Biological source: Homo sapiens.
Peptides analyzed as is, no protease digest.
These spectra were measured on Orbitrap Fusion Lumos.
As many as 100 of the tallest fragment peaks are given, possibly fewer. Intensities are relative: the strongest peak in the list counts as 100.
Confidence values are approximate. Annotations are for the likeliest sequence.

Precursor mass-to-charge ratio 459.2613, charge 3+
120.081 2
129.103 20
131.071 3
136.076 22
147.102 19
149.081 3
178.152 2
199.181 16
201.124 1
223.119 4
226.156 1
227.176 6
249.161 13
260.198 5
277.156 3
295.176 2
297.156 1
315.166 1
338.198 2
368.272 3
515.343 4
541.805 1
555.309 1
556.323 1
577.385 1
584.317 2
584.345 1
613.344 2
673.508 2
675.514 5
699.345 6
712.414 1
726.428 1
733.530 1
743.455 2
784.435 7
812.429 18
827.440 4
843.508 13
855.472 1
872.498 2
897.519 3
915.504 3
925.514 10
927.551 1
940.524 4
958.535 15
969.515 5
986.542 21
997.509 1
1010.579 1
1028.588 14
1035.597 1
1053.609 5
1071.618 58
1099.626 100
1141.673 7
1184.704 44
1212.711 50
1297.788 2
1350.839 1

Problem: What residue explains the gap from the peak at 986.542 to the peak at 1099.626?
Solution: The match is leucine or isoleucine (L/I): gap 113.084, residue mass 113.084.

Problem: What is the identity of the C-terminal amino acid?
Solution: Alanine (A)

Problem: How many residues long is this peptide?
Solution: Length: 11 residues.

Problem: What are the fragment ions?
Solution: 136.076: imm. Y | 199.181: LI-CO internal | 227.176: LI internal | 249.161: a2 | 277.156: b2 | 515.343: y4 | 541.805: y9-NH3²⁺ | 613.344: y5-NH3 | 726.428: y6-NH3 | 743.455: y6 | 855.472: y7-NH3 | 872.498: y7 | 969.515: y8-NH3 | 986.542: y8 | 1099.626: y9 | 1212.711: y10

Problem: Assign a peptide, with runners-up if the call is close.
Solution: YLINEIDRIRA (0.99)

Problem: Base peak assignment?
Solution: m/z 1099.626 is labelled y9, which refers to the last 9 residues (INEIDRIRA), charge 1+.

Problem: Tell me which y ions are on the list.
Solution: y4, y6, y7, y8, y9 and y10.